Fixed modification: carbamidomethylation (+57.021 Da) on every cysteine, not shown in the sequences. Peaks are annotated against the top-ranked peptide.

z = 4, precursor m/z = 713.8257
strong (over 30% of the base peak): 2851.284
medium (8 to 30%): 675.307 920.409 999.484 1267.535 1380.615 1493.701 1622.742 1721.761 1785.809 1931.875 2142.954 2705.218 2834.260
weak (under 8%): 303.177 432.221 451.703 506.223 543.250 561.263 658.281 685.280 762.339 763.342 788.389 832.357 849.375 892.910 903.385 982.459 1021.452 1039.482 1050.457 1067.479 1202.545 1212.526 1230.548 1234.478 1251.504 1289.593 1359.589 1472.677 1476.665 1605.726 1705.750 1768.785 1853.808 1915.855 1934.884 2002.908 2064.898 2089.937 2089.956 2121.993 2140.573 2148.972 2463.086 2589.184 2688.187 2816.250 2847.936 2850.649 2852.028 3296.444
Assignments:
2705.218	y22
675.307	y5
999.484	y8
2064.898	b17
561.263	y4
788.389	y6
658.281	y5-NH3
2688.187	y22-NH3
1853.808	b15
303.177	y2
1705.750	b14-NH3
432.221	y3
2463.086	y20
543.250	y4-H2O
982.459	y8-NH3
Suggested sequence: FNKDQQSAFYEILNMPNLNEEQR plus an aluminium ion in place of three protons (+23.958 Da), site not determined
Confidence: 0.40

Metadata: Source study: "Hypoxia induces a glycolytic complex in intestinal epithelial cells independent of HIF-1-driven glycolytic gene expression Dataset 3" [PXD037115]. Species: Homo sapiens. Sample conditions: strain: Caco-2; material: cells. The digesting enzyme was trypsin. Run on Q Exactive. These are deconvoluted peaks, so an ion of higher charge, the precursor included, can appear at its 1+ m/z.